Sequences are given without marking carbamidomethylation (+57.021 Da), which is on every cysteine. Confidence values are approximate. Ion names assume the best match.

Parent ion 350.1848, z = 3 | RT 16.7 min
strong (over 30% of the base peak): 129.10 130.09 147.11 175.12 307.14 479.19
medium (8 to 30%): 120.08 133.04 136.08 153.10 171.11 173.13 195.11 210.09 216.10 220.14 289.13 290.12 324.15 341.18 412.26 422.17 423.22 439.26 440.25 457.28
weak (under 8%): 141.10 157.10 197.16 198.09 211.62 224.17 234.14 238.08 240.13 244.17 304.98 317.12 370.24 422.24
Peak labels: {"129.10": "y1-H2O", "307.14": "y2", "130.09": "y1-NH3", "479.19": "y4", "147.11": "y1", "133.04": "Imm-C(cam)", "439.26": "b4-H2O", "171.11": "int LG", "457.28": "b4", "289.13": "y2-H2O", "440.25": "b4-NH3", "216.10": "int QS", "422.17": "y3", "290.12": "y2-NH3", "220.14": "b4-H2O²⁺", "198.09": "int QS-H2O", "370.24": "b3", "224.17": "b2-H2O"}
Likeliest peptide: KIQSLGDCK
Assignment confidence: 99%
Close rivals: none
PTMs: only the fixed ones
Explained intensity: 66%
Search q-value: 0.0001
Protein match: Alanine--tRNA ligase, cytoplasmic (Aars1, Q8BGQ7)
Protein positions: 396-404
Organism: Mus musculus
Measured neutral mass: 1047.533 Da
Residues whose order the peaks leave open: K1-Q3

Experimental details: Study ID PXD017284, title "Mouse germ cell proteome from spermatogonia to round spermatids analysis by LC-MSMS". Organism: Mus musculus. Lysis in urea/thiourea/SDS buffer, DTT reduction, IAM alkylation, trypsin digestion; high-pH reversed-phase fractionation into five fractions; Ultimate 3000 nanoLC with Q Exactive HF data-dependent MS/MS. Conditions of this sample: material: male germ cells; fraction: fraction 2. The digesting enzyme was trypsin. MS instrument: Q Exactive HF | fragmentation: HCD.